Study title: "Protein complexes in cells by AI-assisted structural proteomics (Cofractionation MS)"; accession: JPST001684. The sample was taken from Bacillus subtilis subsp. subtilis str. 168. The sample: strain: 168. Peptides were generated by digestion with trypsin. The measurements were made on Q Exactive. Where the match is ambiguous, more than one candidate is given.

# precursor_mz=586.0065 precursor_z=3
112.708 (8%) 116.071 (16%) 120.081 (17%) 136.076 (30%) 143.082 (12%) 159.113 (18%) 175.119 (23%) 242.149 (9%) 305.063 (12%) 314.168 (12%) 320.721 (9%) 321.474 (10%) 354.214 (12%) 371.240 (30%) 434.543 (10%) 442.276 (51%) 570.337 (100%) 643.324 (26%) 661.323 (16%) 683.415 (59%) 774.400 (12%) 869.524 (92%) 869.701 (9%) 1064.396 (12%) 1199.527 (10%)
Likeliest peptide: E(me)GLLSM(ox)LLSVLQAPVR
Match probability: 85%
Modifications: methylation on E1 and oxidation on M6 | Precursor mass error: +0.7 ppm | Share of listed intensity explained: 74% | Bonds covered: 9 of 15 | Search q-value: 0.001 | Source protein: Large ribosomal subunit protein uL10 (rplJ, P42923) | Measured neutral mass: 1754.998 Da | Order taken from the database: E1-L3, L4-M6, S9-V10, P14-V15
Matched peaks:
112.708 (8%) [none] 116.071 (16%) [a1] 120.081 (17%) [none] 136.076 (30%) [none] 143.082 (12%) [none] 159.113 (18%) [none] 175.119 (23%) [y1] 242.149 (9%) [int(LQ)] 305.063 (12%) [none] 314.168 (12%) [b3] 320.721 (9%) [none] 321.474 (10%) [none] 354.214 (12%) [y3-17] 371.240 (30%) [y3] 434.543 (10%) [none] 442.276 (51%) [y4] 570.337 (100%) [y5] 643.324 (26%) [b6-18] 661.323 (16%) [b6] 683.415 (59%) [y6] 774.400 (12%) [b7] 869.524 (92%) [y8] 869.701 (9%) [none] 1064.396 (12%) [none] 1199.527 (10%) [none]